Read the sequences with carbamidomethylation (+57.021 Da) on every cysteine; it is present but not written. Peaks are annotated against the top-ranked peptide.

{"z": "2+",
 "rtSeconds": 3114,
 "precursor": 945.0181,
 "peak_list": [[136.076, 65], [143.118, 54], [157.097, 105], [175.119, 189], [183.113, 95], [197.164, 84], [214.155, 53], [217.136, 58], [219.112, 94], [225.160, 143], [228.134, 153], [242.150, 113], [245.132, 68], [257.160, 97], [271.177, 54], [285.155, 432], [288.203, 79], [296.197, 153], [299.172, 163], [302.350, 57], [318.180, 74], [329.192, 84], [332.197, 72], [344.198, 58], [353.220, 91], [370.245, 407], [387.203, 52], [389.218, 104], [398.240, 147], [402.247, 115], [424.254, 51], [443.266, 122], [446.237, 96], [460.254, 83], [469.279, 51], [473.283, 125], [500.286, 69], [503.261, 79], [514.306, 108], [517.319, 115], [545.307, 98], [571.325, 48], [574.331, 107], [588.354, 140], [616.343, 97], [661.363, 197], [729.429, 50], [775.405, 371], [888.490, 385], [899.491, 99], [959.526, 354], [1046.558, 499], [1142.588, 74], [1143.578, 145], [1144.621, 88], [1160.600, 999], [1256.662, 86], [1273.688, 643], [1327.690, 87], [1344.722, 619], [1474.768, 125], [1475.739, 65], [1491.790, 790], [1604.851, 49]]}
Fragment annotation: y1 175.12; y2 288.20; y3 402.25; y4 473.28; y5 574.33; y6 661.36; y7 775.41; y8 888.49; y9 959.53; y10 1046.56; y11 1160.60; y12 1273.69; y13 1344.72; y14 1491.79; b2 157.10; b3 228.13; b4 285.16; b5 398.24; b6 545.31; b7 616.34; b8 729.43; y2-NH3 271.18; y11-H2O 1142.59; y11-NH3 1143.58; y12-NH3 1256.66; y13-NH3 1327.69; y14-NH3 1474.77; a4 257.16; a5 370.25; a7 588.35; int FA 219.11; int AGI 242.15; int ALN 299.17; int GIF 318.18; int IFA 332.20; int AGIF 389.22; int FALN 446.24
Assignment: GVAGIFALNSALNSTANLR [secure, 99%]
Elemental formula: C82H137N25O26
Error: +2.6 ppm
Explained intensity: 80%
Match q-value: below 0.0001
Stretches of unproven order: G1-V2

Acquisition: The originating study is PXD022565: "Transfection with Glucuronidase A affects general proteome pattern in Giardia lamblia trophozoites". The sample was prepared from Giardia duodenalis assemblage B. Recorded for this sample: strain: WBC6; material: trophozoites; genotype: wild type (untransfected); medium: modified TYI-S-33. Digest: trypsin. The instrument in this experiment was Q Exactive HF; ions were fragmented by HCD.